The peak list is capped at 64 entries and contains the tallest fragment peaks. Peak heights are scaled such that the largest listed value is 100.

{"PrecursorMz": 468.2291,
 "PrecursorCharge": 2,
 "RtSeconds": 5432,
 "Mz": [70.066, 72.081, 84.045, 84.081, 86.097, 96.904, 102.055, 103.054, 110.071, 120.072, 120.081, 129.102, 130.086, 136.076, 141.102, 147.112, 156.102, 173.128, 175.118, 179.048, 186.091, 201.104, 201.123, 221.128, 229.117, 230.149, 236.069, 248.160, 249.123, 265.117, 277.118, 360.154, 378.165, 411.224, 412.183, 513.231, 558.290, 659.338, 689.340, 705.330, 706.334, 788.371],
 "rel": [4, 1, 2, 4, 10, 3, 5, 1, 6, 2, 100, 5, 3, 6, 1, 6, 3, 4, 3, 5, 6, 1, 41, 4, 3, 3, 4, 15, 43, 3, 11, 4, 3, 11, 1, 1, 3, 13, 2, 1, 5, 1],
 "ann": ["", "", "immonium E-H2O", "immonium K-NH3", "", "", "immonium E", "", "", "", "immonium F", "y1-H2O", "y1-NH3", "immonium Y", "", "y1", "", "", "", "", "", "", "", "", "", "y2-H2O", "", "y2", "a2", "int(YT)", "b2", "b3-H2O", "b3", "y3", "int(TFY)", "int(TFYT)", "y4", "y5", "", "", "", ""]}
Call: FETFYTK
Match confidence: secure
Lower-ranked matches: none close
Modified residues: none
Elemental formula: C46H62N8O13
Precursor error: +0.0 ppm
Bond coverage: 5 of 6
Specificity: one end was not made by the enzyme

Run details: This one is from Phormidium sp. OSCR. Recorded for this sample: material: cell pellet; treatment: 13C-bicarbonate (2% 13C); setting: stirred photobioreactor, 16:8 h light:dark. Digested with trypsin. Spectra from Q Exactive, fragmentation method HCD.